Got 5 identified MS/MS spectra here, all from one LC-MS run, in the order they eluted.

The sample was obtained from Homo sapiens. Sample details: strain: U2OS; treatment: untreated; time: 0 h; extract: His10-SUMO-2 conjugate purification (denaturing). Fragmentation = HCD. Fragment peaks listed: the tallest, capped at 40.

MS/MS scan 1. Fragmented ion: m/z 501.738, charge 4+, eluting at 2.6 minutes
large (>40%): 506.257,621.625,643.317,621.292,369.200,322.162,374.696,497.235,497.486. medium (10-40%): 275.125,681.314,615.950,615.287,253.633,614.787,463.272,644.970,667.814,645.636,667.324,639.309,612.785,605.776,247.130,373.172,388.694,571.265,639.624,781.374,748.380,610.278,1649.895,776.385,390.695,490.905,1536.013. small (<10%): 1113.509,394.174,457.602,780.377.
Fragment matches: 369.20 y3; 506.26 y4; 253.63 y4^2; 643.32 y5; 322.16 y5^2; 780.38 y6; 390.70 y6^2; 571.27 y9^2; 614.79 y10^2; 621.29 y16^3; 644.97 y17^3; 776.39 b8; 388.69 b8^2; 612.79 b12^2; 681.31 b13^2; 605.78 y10-H2O^2; 497.24 p-H2O^4; 497.49 p-NH3^4; 247.13 HH-CO internal; 275.13 HH internal; 615.29 y10^2 iso1; 621.63 y16^3 iso1
Top candidate: AAGPREGHSHSHHHHHRG 99%
Theoretical neutral mass: 2002.9232 Da
Bonds covered: 8 of 17
Protein match: Pre-B-cell leukemia transcription factor-interacting protein 1 (PBXIP1, Q96AQ6)
Measured neutral mass: 2002.923 Da

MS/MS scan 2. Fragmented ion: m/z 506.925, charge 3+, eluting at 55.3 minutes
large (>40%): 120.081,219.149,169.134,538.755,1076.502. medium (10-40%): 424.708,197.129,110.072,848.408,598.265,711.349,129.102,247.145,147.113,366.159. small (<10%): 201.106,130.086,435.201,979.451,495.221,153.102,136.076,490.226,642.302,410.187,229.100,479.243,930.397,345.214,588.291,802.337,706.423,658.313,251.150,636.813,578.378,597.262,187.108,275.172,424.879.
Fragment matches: 147.11 y1; 275.17 y2; 435.20 y3; 598.27 y4; 711.35 y5; 848.41 y6; 424.71 y6^2; 979.45 y7; 490.23 y7^2; 1076.50 y8; 538.76 y8^2; 588.29 y9^2; 636.81 y10^2; 424.88 y10^3; 247.15 b2; 129.10 y1-H2O; 130.09 y1-NH3; 219.15 a2; 169.13 VP-CO internal; 197.13 VP internal; 201.11 PM-CO internal; 229.10 PM internal; 251.15 HL internal; 366.16 PMH internal; 479.24 PMHL internal; 642.30 PMHLY internal; 802.34 PMHLYC[Carbamidomethyl] internal; 110.07 H immonium; 120.08 F immonium; 136.08 Y immonium
Top candidate: FVPVPMHLYC[Carbamidomethyl]QK 99%
Theoretical neutral mass: 1517.7523 Da
Bonds covered: 10 of 11
Protein match: Zinc finger MYM-type protein 3 (ZMYM3, Q14202)
Measured neutral mass: 1517.753 Da

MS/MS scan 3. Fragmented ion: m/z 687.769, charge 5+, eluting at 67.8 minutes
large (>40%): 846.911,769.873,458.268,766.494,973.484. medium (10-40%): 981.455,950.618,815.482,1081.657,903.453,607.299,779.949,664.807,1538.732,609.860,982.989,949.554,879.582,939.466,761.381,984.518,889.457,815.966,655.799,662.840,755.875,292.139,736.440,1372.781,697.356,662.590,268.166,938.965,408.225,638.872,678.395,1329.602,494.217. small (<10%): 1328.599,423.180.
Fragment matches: 766.49 y7; 879.58 y8; 950.62 y9; 1081.66 y10; 609.86 y11^2; 1372.78 y13; 458.27 y13^3; 736.44 y14^2; 779.95 y15^2; 981.46 b8; 1328.60 b11; 664.81 b11^2; 1538.73 b13; 769.87 b13^2; 846.91 b15^2; 903.45 b16^2; 938.97 b17^2; 655.80 b11-H2O^2; 973.48 b18-H2O^2; 268.17 LPG internal; 292.14 PGH internal; 423.18 PGHM internal; 494.22 PGHMA internal; 607.30 PGHMAL internal; 939.47 b17^2 iso1; 1329.60 b11 iso1
Top candidate: [Acetyl]-SNPYPRSHPYSPLPGLASVPGHMALPRPGVIK 90%
Theoretical neutral mass: 3433.8081 Da
Bonds covered: 13 of 31
Protein match: Fos-related antigen 2 (FOSL2, P15408)
Measured neutral mass: 3433.809 Da

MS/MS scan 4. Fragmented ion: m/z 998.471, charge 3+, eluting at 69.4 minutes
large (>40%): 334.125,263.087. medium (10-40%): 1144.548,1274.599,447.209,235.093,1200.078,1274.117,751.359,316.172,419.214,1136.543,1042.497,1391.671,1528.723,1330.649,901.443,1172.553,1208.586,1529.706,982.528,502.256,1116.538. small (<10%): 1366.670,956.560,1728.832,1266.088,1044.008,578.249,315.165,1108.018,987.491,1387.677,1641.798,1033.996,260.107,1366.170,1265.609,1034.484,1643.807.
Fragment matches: 901.44 y9; 1391.67 y13; 1528.72 y14; 1641.80 y15; 1728.83 y16; 1044.01 y20^2; 1144.55 y23^2; 1208.59 y24^2; 1274.12 y25^2; 1330.65 y26^2; 1366.17 y27^2; 263.09 b2; 334.13 b3; 447.21 b4; 578.25 b5; 315.17 y3-H2O; 1200.08 y24-NH3^2; 1265.61 y25-NH3^2; 235.09 a2; 419.21 a4; 260.11 MQ internal; 316.17 MAL internal; 1366.67 y27^2 iso1
Top candidate: MMALMQGGSTGSLSLHNTFQHSSSGLQSV 90%
Theoretical neutral mass: 2992.3841 Da
Bonds covered: 11 of 28
Protein match: Chromodomain-helicase-DNA-binding protein 8 (CHD8, Q9HCK8)
Measured neutral mass: 2992.391 Da

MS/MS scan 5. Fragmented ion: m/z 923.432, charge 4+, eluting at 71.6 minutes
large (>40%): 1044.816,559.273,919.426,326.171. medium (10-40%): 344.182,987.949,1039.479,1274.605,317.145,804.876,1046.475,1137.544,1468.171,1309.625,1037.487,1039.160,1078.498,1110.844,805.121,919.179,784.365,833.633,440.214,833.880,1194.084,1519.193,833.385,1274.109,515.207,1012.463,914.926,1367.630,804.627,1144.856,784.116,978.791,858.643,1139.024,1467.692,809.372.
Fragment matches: 919.43 y16^2; 987.95 y17^2; 1037.49 y18^2; 1137.54 y20^2; 1194.08 y21^2; 1274.11 y22^2; 1309.63 y23^2; 978.79 y26^3; 1012.46 y27^3; 1044.82 y28^3; 1078.50 y29^3; 344.18 b3; 559.27 b5; 326.17 b3-H2O; 440.21 b4-H2O; 919.18 p-NH3^4; 317.15 TNT internal; 515.21 PTSND internal; 1274.61 y22^2 iso1
Top candidate: [Acetyl]-SITNTPTSNDAC[Carbamidomethyl]LSIVHSLMC[Carbamidomethyl]HRQGGESETFAK 90%
Theoretical neutral mass: 3689.6872 Da
Bonds covered: 12 of 32
Protein match: Mothers against decapentaplegic homolog 4 (SMAD4, Q13485)
Measured neutral mass: 3689.699 Da